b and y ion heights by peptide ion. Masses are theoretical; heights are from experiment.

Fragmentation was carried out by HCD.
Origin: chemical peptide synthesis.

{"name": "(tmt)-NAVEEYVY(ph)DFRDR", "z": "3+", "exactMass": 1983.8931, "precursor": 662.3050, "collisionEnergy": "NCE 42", "peak_mz": [297.161,415.250,772.404,643.361,514.319,175.119,344.213,290.146,935.467,607.255,951.372,354.675,593.315,525.724,223.627,476.190,1050.440,1034.536,671.777,708.342,736.298,905.898,1213.504,821.351], "relInt": [999,889,829,819,669,619,390,230,210,120,120,100,90,80,60,60,60,40,30,30,30,30,30,20], "assignment": ["y_4++","b_2+","b_5+","b_4+","b_3+","y_1+","b_1+","y_2+","b_6+","y_8++","y_6+","y_5++","y_4+","y_7++","y_3++","y_6++","y_7+","b_7+","y_9++","y_5+","y_10++","b_12++","y_8+","y_12++"]}

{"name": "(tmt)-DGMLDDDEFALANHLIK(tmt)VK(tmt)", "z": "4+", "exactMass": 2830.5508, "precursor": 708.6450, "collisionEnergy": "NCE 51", "peak_mz": [533.259,402.219,345.197,991.424,761.370,376.276,646.343,876.397,475.344,1120.467,473.347,416.805,832.602,529.889,945.686], "relInt": [999,829,500,400,310,260,230,220,160,100,40,30,30,20,10], "assignment": ["b_3+","b_2+","b_1+","b_7+","b_5+","y_1+","b_4+","b_6+","y_2+","b_8+","y_4++","y_3++","y_3+","y_5++","y_4+"]}

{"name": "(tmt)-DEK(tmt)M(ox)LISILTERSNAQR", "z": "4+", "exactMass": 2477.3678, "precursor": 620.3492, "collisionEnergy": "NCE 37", "peak_mz": [175.119,366.199,575.290,637.844,646.370,345.197,694.386,546.312,594.328,416.252,489.770,602.854,474.240,750.928,768.759,702.912,488.258,374.215,712.067,1053.088,430.720,481.244,537.786,702.394,303.178,635.369,731.391,874.499], "relInt": [999,571,404,380,380,357,333,309,285,262,238,190,166,166,166,143,119,95,95,95,71,71,71,71,48,48,48,48], "assignment": ["y_1+","y_6++","y_5+","y_11++","b_7++","b_1+","y_12++","b_5++","y_10++","b_3++","b_4++","b_6++","b_2+","y_13++","b_16+++","b_8++","y_4+","y_3+","y_16+++","b_14++","y_7++","y_8++","y_9++","b_14+++","y_2+","b_12+++","y_6+","b_11++"]}

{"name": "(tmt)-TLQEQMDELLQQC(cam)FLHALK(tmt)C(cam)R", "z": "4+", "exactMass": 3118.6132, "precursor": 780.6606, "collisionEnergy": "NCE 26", "peak_mz": [781.418,845.448,901.990,717.389,829.462,572.361,601.662,958.532,1080.566,1204.572,701.403,960.502,507.297,1023.053,1317.656,175.119,444.302,563.839,563.967,637.374,682.371,1075.529,1146.087,438.768,639.357,720.713], "relInt": [999,250,200,90,90,60,50,50,50,50,40,40,30,30,30,20,20,20,20,20,20,20,20,10,10,10], "assignment": ["y_10++","y_11++","y_12++","y_9++","b_5+","b_3+","y_12+++","y_13++","y_15++","b_8+","b_4+","b_6+","y_6++","y_14++","b_9+","y_1+","b_2+","y_7++","y_11+++","y_8++","y_14+++","b_7+","y_16++","y_5++","y_13+++","y_15+++"]}

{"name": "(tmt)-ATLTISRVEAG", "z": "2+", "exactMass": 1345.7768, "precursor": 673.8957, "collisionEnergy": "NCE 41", "peak_mz": [616.387,515.339,729.471,301.207,1046.584,402.255,832.452,945.536,486.806,816.503,600.861,618.321,731.405,531.289,147.076,536.340,276.119,636.380], "relInt": [999,450,430,380,380,300,230,220,210,190,160,130,130,70,60,50,20,20], "assignment": ["b_4+","b_3+","b_5+","b_1+","y_10+","b_2+","y_8+","y_9+","b_7++","b_6+","b_9++","y_6+","y_7+","y_5+","y_2+","b_8++","y_3+","b_10++"]}

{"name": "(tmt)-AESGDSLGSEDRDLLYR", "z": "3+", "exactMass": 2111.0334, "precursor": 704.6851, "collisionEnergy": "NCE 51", "peak_mz": [175.119,689.330,301.207,430.250,564.350,574.303,338.182,517.282,776.362,451.266,679.377,418.243,340.192,717.339,774.852,889.446,946.468,475.756], "relInt": [999,709,380,370,330,200,190,170,160,120,120,50,40,20,20,20,20,10], "assignment": ["y_1+","b_5+","b_1+","b_2+","y_4+","b_4+","y_2+","b_3+","b_6+","y_3+","y_5+","y_6++","y_5++","b_12++","b_13++","b_7+","b_8+","y_7++"]}

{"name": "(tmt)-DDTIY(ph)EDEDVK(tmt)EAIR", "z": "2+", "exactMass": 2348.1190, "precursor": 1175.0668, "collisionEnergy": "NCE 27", "peak_mz": [944.609,460.224,1002.972,1188.679,1161.455,1405.525,345.197,175.119,359.240,674.356,1889.910,845.541,1046.428,1675.778,488.283,561.272,1088.011,1303.706,1059.636,288.203,917.385,1504.593], "relInt": [999,959,769,609,579,529,490,380,250,250,160,150,150,150,140,130,130,130,120,100,100,90], "assignment": ["y_6+","b_2+","y_14++","y_8+","b_7+","b_9+","b_1+","y_1+","y_3+","b_4+","y_13+","y_5+","b_6+","y_11+","y_4+","b_3+","b_14++","y_9+","y_7+","y_2+","b_5+","b_10+"]}

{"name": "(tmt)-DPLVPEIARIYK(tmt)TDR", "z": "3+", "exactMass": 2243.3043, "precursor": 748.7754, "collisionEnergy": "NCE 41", "peak_mz": [345.197,175.119,555.334,654.402,950.565,442.250,682.914,880.498,795.962,748.451,911.515,1024.599,1035.604,290.146,610.864,391.194,748.937,512.803,667.406,902.038,993.582], "relInt": [999,599,340,310,270,110,70,60,50,40,40,40,40,30,30,20,20,10,10,10,10], "assignment": ["b_1+","y_1+","b_3+","b_4+","y_14++","b_2+","y_9++","b_6+","y_11++","y_4+","y_5+","y_6+","b_14++","y_2+","b_9++","y_3+","b_11++","y_6++","b_10++","y_13++","b_7+"]}

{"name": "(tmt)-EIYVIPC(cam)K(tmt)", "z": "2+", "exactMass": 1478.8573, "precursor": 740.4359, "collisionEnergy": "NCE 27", "peak_mz": [633.359,847.513,359.213,734.429,472.297,635.360,746.443,376.276,1008.575,845.512,1121.659,536.306], "relInt": [999,380,340,330,300,230,200,110,90,80,50,30], "assignment": ["y_3+","b_5+","b_1+","b_4+","b_2+","b_3+","y_4+","y_1+","y_6+","y_5+","y_7+","y_2+"]}

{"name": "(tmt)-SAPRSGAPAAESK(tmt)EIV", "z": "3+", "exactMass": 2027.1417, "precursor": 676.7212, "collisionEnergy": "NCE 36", "peak_mz": [612.830,321.200,388.239,428.746,804.503,548.309,512.790,1172.672,586.840,317.202,933.545,231.170,656.346,717.471,856.484,1004.583,393.227,477.272,364.716,899.497,1075.620,118.086,834.975,1224.653,622.358,1024.574,1095.611,1300.731,1311.685,1387.763], "relInt": [999,681,681,681,681,545,500,409,363,318,318,272,272,272,272,272,227,227,182,182,136,91,91,91,45,45,45,45,45,45], "assignment": ["b_11++","b_4++","b_2+","b_7++","y_5+","b_10++","b_9++","y_9+","y_9++","b_1+","y_6+","y_2+","b_12++","y_4+","b_7+","y_7+","b_6++","b_8++","b_5++","b_14++","y_8+","y_1+","b_13++","b_11+","y_10++","b_9+","b_10+","y_11+","b_12+","y_12+"]}

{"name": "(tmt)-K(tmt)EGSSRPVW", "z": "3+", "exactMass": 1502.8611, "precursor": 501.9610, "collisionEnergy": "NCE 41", "peak_mz": [474.282,430.766,788.405,917.448,205.097,358.739,387.250,401.218,731.383,304.166,294.218,644.352,947.556,552.332,860.524,587.428,716.471], "relInt": [999,925,814,592,481,407,370,333,333,222,185,185,148,111,111,74,74], "assignment": ["b_5++","b_4++","y_7+","y_8+","y_1+","b_2++","b_3++","y_3+","y_6+","y_2+","b_1++","y_5+","b_5+","b_6++","b_4+","b_1+","b_2+"]}

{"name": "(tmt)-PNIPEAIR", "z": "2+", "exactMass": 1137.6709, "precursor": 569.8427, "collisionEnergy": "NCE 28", "peak_mz": [175.119,359.240,554.350,780.445,851.482,585.336,964.567,441.266,812.462,698.420,288.203], "relInt": [999,819,639,579,400,390,340,130,60,50,30], "assignment": ["y_1+","y_3+","b_3+","b_5+","b_6+","y_5+","b_7+","b_2+","y_7+","y_6+","y_2+"]}